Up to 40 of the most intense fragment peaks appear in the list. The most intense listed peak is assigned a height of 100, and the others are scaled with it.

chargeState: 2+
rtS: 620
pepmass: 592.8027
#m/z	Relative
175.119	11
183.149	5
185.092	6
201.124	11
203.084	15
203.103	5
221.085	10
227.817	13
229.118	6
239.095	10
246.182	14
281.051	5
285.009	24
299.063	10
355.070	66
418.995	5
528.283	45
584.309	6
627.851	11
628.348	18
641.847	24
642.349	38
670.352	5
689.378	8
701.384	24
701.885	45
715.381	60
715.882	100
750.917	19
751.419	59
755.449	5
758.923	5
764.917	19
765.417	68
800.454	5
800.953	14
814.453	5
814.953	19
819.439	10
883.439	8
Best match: TTVTAIEM[Oxidation]FR - 90%
Mods: oxidation on M8
Molecular formula: C51H85N13O17S
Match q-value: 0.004
Neutral mass: 1183.591 Da
Annotation: y1 at 175.12 | y7 at 883.44 | b2 at 203.10 | y7-CH4SO at 819.44 | b2-H2O at 185.09

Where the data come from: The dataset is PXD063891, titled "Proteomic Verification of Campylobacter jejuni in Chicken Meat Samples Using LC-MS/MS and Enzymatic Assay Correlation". Colonies lysed in urea or SDS loading buffer with heat, short SDS-PAGE stacking into one band, in-gel trypsin digestion, desalting; nanoLC C18 20-min gradient, Orbitrap Exploris 240 positive mode DDA. Experimental condition: material: bacterial colonies isolated from retail chicken meat; medium: selective agar, microaerobic, 37 °C; extract: whole-cell lysate, in-gel trypsin digest. Protease for the digest: trypsin. The peptides were measured on Orbitrap Exploris 240.